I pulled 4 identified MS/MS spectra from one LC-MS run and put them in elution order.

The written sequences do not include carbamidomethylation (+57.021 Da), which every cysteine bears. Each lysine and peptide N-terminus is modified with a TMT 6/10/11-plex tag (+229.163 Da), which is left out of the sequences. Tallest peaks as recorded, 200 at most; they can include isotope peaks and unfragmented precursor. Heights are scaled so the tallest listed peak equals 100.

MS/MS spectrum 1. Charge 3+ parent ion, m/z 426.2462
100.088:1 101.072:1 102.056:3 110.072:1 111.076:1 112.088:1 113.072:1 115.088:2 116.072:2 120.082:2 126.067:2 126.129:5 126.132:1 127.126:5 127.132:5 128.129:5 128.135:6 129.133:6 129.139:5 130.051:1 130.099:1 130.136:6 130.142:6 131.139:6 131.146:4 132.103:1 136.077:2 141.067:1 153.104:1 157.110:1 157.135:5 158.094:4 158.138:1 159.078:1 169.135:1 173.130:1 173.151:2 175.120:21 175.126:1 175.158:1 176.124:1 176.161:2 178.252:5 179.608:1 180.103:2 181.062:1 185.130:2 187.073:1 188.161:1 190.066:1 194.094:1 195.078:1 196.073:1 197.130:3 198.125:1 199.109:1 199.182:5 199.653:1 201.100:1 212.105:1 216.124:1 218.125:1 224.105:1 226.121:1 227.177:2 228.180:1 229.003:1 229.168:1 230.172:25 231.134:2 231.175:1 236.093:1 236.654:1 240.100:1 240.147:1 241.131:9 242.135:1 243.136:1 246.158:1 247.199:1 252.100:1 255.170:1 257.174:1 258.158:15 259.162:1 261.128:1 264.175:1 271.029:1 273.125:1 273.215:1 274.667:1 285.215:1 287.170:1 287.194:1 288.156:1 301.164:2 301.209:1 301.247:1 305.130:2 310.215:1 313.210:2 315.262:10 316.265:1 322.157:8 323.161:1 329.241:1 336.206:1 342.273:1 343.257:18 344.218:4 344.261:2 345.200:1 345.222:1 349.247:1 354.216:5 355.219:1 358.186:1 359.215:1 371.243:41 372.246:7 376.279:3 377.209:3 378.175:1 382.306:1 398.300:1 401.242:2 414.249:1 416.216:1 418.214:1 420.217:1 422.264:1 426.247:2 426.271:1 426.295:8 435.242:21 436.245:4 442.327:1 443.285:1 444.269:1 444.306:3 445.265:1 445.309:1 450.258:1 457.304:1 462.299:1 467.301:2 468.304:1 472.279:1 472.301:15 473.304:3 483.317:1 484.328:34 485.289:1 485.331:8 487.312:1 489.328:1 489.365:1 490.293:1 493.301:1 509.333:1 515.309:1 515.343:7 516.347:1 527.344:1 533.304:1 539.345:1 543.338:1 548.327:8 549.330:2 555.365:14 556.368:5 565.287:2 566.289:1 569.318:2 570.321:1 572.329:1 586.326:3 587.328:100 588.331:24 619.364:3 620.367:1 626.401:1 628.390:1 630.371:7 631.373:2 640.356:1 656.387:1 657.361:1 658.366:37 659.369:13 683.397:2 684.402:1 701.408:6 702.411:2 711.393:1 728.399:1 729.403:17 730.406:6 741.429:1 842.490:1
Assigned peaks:
y1+ 175.120
y2+ 322.157
y3+ 435.242
y3++ 218.125
y4+ 548.327
y4++ 274.667
y5+ 619.364
b1+ 343.257
b2+ 472.301
b3+ 587.328
b4+ 658.366
b5+ 729.403
b6+ 842.490
y1-H2O+ 157.110
y1-NH3+ 158.094
y2-CH4SO+ 258.158
y2-NH3+ 305.130
y3-CH4SO+ 371.243
y3-NH3+ 418.214
y4-CH4SO+ 484.328
y5-CH4SO+ 555.365
y6-CH4SO+ 626.401
y7-CH4SO+ 741.429
b3-H2O+ 569.318
b4-H2O+ 640.356
b5-H2O+ 711.393
a1+ 315.262
a2+ 444.306
a4+ 630.371
a5+ 701.408
p+++ 426.247
int AL-CO 157.135
int DA-CO 159.078
int AL 185.130
int DA 187.073
int LL-CO 199.182
int LL 227.177
int LM[Oxidation] 261.128
imm. E 102.056
imm. R-NH3 112.088
whole tag 230.172
tag reporter 126.129
tag reporter 126.132
tag reporter 127.126
tag reporter 127.132
tag reporter 128.129
tag reporter 128.135
tag reporter 129.133
tag reporter 129.139
tag reporter 130.136
tag reporter 130.142
tag reporter 131.139
tag reporter 131.146
int AL-CO 13C 158.138
y1+ 13C 176.124
int LL 13C 228.180
whole tag 13C 231.175
y2-CH4SO+ 13C 259.162
a1+ 13C 316.265
y2+ 13C 323.161
b1+ 13C 344.261
y3-CH4SO+ 13C 372.246
y3+ 13C 436.245
a2+ 13C 445.309
b2+ 13C 473.304
y4-CH4SO+ 13C 485.331
y4+ 13C 549.330
y5-CH4SO+ 13C 556.368
b3-H2O+ 13C 570.321
b3+ 13C 588.331
y5+ 13C 620.367
a4+ 13C 631.373
b4+ 13C 659.369
a5+ 13C 702.411
b5+ 13C 730.406
Assignment: IEDAALLM[Oxidation]R - 99%
Modifications: oxidation on M8; Elemental formula: C52[13C]4H98N13[15N]O17S; Monoisotopic mass: 1275.7060 Da; Intensity explained: 79%; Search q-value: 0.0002; Source protein: CBS domain containing protein (Dhaf_4941, B8G0J8)

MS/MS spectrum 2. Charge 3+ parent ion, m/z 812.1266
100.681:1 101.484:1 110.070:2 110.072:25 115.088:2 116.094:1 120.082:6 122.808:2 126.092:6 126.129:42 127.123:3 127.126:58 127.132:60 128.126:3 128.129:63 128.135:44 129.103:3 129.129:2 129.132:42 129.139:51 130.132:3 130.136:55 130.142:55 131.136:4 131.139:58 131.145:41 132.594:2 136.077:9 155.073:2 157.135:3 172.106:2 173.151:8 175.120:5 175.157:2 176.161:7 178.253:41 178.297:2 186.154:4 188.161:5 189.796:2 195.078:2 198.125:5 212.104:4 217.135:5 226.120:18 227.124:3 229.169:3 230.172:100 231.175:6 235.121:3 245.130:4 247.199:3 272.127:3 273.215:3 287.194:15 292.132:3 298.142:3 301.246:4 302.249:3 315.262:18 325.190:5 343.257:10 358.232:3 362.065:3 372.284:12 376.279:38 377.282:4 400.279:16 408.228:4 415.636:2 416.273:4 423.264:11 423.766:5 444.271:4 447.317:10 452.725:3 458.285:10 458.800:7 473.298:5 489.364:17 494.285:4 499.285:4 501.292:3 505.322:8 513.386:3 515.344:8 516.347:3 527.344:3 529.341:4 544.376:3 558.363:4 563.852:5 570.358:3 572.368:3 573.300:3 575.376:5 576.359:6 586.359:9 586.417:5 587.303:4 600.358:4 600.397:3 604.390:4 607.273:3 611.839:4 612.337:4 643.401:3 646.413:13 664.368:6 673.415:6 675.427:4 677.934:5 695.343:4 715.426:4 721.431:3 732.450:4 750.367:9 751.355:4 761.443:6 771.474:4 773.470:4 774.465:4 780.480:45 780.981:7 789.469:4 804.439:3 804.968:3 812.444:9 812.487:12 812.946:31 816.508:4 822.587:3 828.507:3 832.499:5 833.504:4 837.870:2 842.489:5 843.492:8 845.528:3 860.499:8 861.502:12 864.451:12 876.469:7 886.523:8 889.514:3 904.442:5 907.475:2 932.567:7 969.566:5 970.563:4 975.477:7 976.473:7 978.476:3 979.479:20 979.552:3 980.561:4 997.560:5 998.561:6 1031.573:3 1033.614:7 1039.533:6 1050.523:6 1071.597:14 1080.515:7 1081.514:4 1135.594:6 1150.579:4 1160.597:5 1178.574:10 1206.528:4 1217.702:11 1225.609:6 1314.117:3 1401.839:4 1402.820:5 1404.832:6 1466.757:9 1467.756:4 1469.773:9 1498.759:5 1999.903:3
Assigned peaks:
y1+ 376.279
y2+ 447.317
y3+ 576.359
y4+ 673.415
y8++ 677.934
y14+++ 664.368
b2+ 444.271
b3+ 501.292
b4+ 600.358
b8+ 1080.515
a1+ 301.246
a2+ 416.273
a3+ 473.298
a4+ 572.368
imm. Y 136.077
whole tag 230.172
tag reporter 126.129
tag reporter 127.123
tag reporter 127.126
tag reporter 127.132
tag reporter 128.126
tag reporter 128.129
tag reporter 128.135
tag reporter 129.129
tag reporter 129.132
tag reporter 129.139
tag reporter 130.132
tag reporter 130.136
tag reporter 130.142
tag reporter 131.136
tag reporter 131.139
tag reporter 131.145
whole tag 13C 231.175
y1+ 13C 377.282
b8+ 13C 1081.514
Assignment: VDGVYDSDPLKNPEAK - 90%
Modifications: only the fixed ones; Elemental formula: C100[13C]12H179N22[15N]3O34; Monoisotopic mass: 2433.3360 Da; Intensity explained: 47%; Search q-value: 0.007; Source protein: Uridylate kinase (pyrH, Q24UF9)

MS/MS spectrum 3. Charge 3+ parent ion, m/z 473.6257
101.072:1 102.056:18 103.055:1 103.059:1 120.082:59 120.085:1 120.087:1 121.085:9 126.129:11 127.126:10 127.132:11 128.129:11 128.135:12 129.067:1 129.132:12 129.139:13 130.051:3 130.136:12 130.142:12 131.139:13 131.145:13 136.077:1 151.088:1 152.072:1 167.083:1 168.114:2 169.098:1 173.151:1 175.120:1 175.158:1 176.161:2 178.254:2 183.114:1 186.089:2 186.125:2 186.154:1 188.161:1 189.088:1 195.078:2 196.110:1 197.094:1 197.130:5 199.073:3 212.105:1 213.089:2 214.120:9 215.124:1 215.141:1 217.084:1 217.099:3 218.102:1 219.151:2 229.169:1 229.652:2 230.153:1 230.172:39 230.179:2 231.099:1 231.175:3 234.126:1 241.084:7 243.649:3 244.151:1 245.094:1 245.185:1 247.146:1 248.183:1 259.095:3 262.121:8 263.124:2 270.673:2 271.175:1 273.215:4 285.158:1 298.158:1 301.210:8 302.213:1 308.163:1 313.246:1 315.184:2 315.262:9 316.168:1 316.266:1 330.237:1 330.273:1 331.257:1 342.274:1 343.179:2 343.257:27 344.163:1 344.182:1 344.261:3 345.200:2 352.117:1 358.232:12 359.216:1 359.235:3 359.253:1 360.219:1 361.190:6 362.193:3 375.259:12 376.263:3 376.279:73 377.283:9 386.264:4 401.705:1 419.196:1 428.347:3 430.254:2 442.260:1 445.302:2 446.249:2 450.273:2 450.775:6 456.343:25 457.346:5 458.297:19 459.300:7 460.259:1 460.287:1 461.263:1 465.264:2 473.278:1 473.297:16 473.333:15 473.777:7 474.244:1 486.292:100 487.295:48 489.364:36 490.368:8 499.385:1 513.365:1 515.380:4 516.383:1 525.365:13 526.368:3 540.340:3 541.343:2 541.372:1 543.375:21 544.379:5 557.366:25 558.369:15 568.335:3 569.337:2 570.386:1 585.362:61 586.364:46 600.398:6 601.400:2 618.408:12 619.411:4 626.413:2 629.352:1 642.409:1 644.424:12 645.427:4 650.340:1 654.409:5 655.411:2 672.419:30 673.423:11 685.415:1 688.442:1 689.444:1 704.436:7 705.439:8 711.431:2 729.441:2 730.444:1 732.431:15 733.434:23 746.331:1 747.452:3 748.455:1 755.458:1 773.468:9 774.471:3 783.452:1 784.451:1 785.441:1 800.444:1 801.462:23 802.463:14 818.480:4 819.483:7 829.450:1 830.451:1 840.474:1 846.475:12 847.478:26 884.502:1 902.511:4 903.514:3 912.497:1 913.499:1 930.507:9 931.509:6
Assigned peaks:
y1+ 376.279
y2+ 489.364
y2++ 245.185
y3+ 618.408
y4+ 747.452
b1+ 343.257
b2+ 456.343
b3+ 543.375
b4+ 672.419
b5+ 801.462
b6+ 930.507
y1-NH3+ 359.253
y3-H2O+ 600.398
y4-H2O+ 729.441
b3-H2O+ 525.365
b4-H2O+ 654.409
b5-H2O+ 783.452
b6-H2O+ 912.497
a1+ 315.262
a2+ 428.347
a3+ 515.380
a4+ 644.424
a5+ 773.468
a6+ 902.511
imm. E 102.056
whole tag 230.172
tag reporter 126.129
tag reporter 127.126
tag reporter 127.132
tag reporter 128.129
tag reporter 128.135
tag reporter 129.132
tag reporter 129.139
tag reporter 130.136
tag reporter 130.142
tag reporter 131.139
tag reporter 131.145
imm. E 13C 103.059
whole tag 13C 231.175
a1+ 13C 316.266
b1+ 13C 344.261
y1+ 13C 377.283
b2+ 13C 457.346
y2+ 13C 490.368
a3+ 13C 516.383
b3-H2O+ 13C 526.368
b3+ 13C 544.379
y3-H2O+ 13C 601.400
y3+ 13C 619.411
a4+ 13C 645.427
b4-H2O+ 13C 655.411
b4+ 13C 673.423
y4-H2O+ 13C 730.444
y4+ 13C 748.455
a5+ 13C 774.471
b5-H2O+ 13C 784.451
b5+ 13C 802.463
a6+ 13C 903.514
b6-H2O+ 13C 913.499
b6+ 13C 931.509
Assignment: LLSEEELK - 99%
Modifications: only the fixed ones; Elemental formula: C58[13C]8H113N11[15N]2O20; Monoisotopic mass: 1417.8434 Da; Intensity explained: 44%; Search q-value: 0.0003; Source protein: Chaperone protein HtpG (htpG, Q24VT7)

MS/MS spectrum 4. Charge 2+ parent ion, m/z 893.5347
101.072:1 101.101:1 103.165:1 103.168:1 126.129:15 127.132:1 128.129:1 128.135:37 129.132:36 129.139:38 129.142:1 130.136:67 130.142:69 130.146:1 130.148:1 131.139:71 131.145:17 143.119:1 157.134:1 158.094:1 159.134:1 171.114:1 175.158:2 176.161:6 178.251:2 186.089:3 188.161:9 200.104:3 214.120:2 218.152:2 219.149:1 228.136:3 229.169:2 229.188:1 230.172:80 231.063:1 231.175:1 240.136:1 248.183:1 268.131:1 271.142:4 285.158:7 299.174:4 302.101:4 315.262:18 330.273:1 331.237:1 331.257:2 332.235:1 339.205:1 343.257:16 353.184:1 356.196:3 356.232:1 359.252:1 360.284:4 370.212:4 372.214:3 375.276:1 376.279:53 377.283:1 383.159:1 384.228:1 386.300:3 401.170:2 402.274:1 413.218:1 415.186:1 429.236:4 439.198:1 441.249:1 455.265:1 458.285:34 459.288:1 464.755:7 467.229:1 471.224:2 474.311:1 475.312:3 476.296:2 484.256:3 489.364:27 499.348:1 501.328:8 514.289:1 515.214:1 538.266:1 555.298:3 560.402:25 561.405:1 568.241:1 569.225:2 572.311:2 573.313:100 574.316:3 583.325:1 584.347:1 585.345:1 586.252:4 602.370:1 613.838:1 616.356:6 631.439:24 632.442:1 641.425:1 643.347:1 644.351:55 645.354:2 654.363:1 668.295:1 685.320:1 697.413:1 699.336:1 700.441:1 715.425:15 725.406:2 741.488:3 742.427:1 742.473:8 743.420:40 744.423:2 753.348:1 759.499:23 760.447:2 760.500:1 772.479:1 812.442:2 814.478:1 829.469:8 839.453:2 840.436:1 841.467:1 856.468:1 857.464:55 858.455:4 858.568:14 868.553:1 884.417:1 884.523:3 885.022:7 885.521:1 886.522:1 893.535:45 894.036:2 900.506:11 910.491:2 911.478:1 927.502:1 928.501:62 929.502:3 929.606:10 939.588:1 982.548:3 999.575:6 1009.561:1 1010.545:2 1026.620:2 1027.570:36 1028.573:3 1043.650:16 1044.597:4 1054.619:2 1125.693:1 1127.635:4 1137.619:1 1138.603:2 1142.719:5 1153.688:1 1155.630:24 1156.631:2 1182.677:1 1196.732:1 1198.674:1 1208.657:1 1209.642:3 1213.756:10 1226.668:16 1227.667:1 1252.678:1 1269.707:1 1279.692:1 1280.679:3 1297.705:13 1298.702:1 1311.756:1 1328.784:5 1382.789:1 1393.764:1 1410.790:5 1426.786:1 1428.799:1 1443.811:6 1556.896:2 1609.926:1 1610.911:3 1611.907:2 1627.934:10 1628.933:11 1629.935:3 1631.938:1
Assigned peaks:
y1+ 376.279
y2+ 489.364
y3+ 560.402
y4+ 631.439
y5+ 759.499
y6+ 858.568
y7+ 929.606
y8+ 1043.650
y9+ 1142.719
y10+ 1213.756
y11+ 1328.784
y12+ 1443.811
b1+ 343.257
b2+ 458.285
b3+ 573.313
b4+ 644.351
b5+ 743.420
b6+ 857.464
b7+ 928.501
b8+ 1027.570
b9+ 1155.630
b10+ 1226.668
b11+ 1297.705
b12+ 1410.790
y1-NH3+ 359.252
y5-NH3+ 742.473
y8-NH3+ 1026.620
y9-NH3+ 1125.693
y10-NH3+ 1196.732
y11-NH3+ 1311.756
y12-NH3+ 1426.786
b3-H2O+ 555.298
b5-H2O+ 725.406
b6-H2O+ 839.453
b6-NH3+ 840.436
b7-H2O+ 910.491
b7-NH3+ 911.478
b8-H2O+ 1009.561
b8-NH3+ 1010.545
b9-H2O+ 1137.619
b9-NH3+ 1138.603
b10-H2O+ 1208.657
b10-NH3+ 1209.642
b11-H2O+ 1279.692
b11-NH3+ 1280.679
b12-NH3+ 1393.764
a1+ 315.262
a4+ 616.356
a5+ 715.425
a6+ 829.469
a7+ 900.506
a8+ 999.575
a9+ 1127.635
a10+ 1198.674
a11+ 1269.707
a12+ 1382.789
p-H2O++ 884.523
p-NH3++ 885.022
p++ 893.535
int AV-CO 143.119
int NA-CO 158.094
int AV 171.114
int NA 186.089
int QA 200.104
int VN 214.120
int VQ 228.136
int DD 231.063
int QAA 271.142
int AVN 285.158
int AVQ 299.174
int DDA 302.101
int AVNA 356.196
int AVQA 370.212
int VNAV 384.228
int DDAV 401.170
int NAVQ 413.218
imm. Q 101.072
whole tag 230.172
tag reporter 126.129
tag reporter 127.132
tag reporter 128.129
tag reporter 128.135
tag reporter 129.132
tag reporter 129.139
tag reporter 129.142
tag reporter 130.136
tag reporter 130.142
tag reporter 130.146
tag reporter 130.148
tag reporter 131.139
tag reporter 131.145
whole tag 13C 231.175
y1+ 13C 377.283
b2+ 13C 459.288
y3+ 13C 561.405
b3+ 13C 574.316
y4+ 13C 632.442
b4+ 13C 645.354
b5+ 13C 744.423
y5+ 13C 760.500
p-NH3++ 13C 885.521
p++ 13C 894.036
b7+ 13C 929.502
b8+ 13C 1028.573
b9+ 13C 1156.631
b10+ 13C 1227.667
b11+ 13C 1298.702
Assignment: IDDAVNAVQAAIK - 99%
Modifications: only the fixed ones; Elemental formula: C73[13C]8H138N18[15N]2O24; Monoisotopic mass: 1785.0402 Da; Intensity explained: 88%; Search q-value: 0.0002; Source protein: 60 kDa chaperonin (Dhaf_0740, B8FW18)

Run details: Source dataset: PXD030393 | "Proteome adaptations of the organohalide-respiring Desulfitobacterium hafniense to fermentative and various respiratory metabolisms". The sample was prepared from Desulfitobacterium hafniense DCB-2. Experimental condition: strain: DCB-2; material: cells; extract: OFF-Gel peptide fraction; fraction: 01. The proteins were cleaved with trypsin. Peptides were fragmented with HCD and the spectra were recorded on Orbitrap Fusion Lumos.